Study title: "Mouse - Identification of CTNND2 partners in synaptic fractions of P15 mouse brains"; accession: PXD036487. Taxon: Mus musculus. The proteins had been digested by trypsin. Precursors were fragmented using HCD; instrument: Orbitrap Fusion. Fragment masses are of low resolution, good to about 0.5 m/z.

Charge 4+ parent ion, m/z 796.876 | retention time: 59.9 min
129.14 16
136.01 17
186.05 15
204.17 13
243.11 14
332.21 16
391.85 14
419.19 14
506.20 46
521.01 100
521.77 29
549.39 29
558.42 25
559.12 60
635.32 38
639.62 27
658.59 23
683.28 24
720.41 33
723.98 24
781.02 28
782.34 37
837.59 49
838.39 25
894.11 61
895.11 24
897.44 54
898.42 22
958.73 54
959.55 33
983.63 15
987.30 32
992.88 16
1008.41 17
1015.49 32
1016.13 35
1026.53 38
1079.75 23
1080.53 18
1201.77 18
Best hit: M[Oxidation]RLEKEIETYHNLLEGGQEDFESSGAGK selected as M+1 (85%)
Modified residues: oxidation on M1
Elemental formula: C135H211N37O50S
Theoretical neutral mass: 3182.4826 Da
Protein match: Keratin, type I cytoskeletal 9 (KRT9, P35527)
Neutral mass: 3183.475 Da (M+1 peak)
Annotation:
* 129.14 = y1-H2O
* 136.01 = Y immonium
* 186.05 = y2-H2O
* 204.17 = y2
* 332.21 = y4
* 391.85 = y8++
* 419.19 = y5
* 506.20 = y6
* 635.32 = y7
* 639.62 = b15+++
* 658.59 = b16+++
* 720.41 = b18+++
* 723.98 = b11++
* 781.02 = b12++
* 782.34 = y8
* 837.59 = b13++ or y23+++
* 894.11 = b14++
* 897.44 = y9
* 898.42 = y9 isotope
* 958.73 = b15++
* 987.30 = b16++
* 1008.41 = y10-H2O
* 1015.49 = b17++
* 1026.53 = y10
* 1079.75 = b18++
* 1201.77 = b20++